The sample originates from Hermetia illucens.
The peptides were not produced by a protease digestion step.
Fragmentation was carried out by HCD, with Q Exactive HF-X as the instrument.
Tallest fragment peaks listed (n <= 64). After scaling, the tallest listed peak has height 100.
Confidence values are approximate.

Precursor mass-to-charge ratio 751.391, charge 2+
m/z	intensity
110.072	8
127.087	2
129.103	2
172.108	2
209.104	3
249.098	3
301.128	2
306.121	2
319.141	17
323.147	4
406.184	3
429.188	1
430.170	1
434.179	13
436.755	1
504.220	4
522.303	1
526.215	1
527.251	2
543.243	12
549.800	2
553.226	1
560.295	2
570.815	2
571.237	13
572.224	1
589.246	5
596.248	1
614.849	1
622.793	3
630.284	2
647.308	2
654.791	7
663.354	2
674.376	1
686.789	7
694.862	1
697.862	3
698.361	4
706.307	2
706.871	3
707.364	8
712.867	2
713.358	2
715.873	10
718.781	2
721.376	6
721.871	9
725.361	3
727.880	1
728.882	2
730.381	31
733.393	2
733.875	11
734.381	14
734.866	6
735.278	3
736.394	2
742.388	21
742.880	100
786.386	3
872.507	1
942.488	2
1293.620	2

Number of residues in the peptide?
14 residues in total.

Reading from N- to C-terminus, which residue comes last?
Alanine, written A.

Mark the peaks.
172.108 a2+, 436.755 b7++, 549.800 y10++, 560.295 b5+, 570.815 b10++, 630.284 y7+, 663.354 b12++, 697.862 b13-H2O++, 698.361 b13-NH3++, 706.871 b13++, 742.388 p-H2O++, 742.880 p-NH3++, 786.386 y8+, 872.507 b7+, 942.488 y9+

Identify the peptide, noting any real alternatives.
{"QAFGRRRGPNANSA": "near certain, 99%"}

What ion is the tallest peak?
That's p-NH3++ at m/z 742.880, in other words the whole peptide after loss of ammonia.